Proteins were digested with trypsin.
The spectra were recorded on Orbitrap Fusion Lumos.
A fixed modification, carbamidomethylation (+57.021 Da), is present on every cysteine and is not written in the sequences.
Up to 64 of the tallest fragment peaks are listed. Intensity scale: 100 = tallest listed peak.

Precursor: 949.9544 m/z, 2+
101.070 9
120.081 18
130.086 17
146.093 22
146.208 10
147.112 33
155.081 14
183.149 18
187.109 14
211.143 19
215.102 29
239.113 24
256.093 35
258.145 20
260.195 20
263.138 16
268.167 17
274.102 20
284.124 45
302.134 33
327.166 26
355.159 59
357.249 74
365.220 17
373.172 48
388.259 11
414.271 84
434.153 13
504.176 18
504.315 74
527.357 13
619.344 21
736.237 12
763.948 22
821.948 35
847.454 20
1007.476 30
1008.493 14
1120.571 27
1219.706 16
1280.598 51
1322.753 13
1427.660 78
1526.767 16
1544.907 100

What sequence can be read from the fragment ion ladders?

Charge 2+ and m/z 949.9544 put the neutral mass of the precursor at 1897.894 Da.

y ladder (C-terminus first), start = water + proton (19.018):
y1 147.112: +128.094 = K
y2 260.195: +113.083 = L/I
y3 357.249: +97.054 = P
y4 504.315: +147.066 = F
y5 619.344: +115.029 = D
y7 847.454: +228.110 = possibly D + L/I, or E + V, or M + P (order not shown)
y8 1007.476: +160.022 = C(+57.02)
y9 1120.571: +113.095 = L/I
y10 1280.598: +160.027 = C(+57.02)
y11 1427.660: +147.062 = F
What remains between the final y ion and the whole peptide (MH+)? 471.24 = a stretch that the mass alone does not identify

b ladder, starting at 1.007 for a proton, read from the N-terminus:
b2 215.102: +214.095 = possibly D + V (order not shown)
b3 302.134: +87.032 = S
b4 373.172: +71.038 = A

Joining the ladders at b 373.172 and y 1427.660: 99.08 = V

Putting the steps together: [gap 214.095]SAVFCLC[gap 228.110]DFPLK. This is not a full sequence. Mass does not tell L from I, so L stands for either.

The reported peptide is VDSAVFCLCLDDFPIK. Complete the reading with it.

214.095: VD, 214.095 by calculation
228.110: LD, 228.111 by calculation
Its calculated mass is 1897.895 Da, and the precursor gives 1897.894.

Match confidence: 99%
Peak assignments: imm F = 120.081; y1-NH3 = 130.086; y1 = 147.112; int(PI-CO) = 183.149; a2 = 187.109; int(PI) = 211.143; b2 = 215.102; int(DSA-H2O) = 256.093; int(SAV) = 258.145; y2 = 260.195; int(DSA) = 274.102; b3-H2O = 284.124; b3 = 302.134; b4-H2O = 355.159; y3 = 357.249; b4 = 373.172; int(CLC) = 434.153; int(CLDD) = 504.176; y4 = 504.315; y5 = 619.344; y7 = 847.454; y8 = 1007.476; y9 = 1120.571; y10 = 1280.598; y11 = 1427.660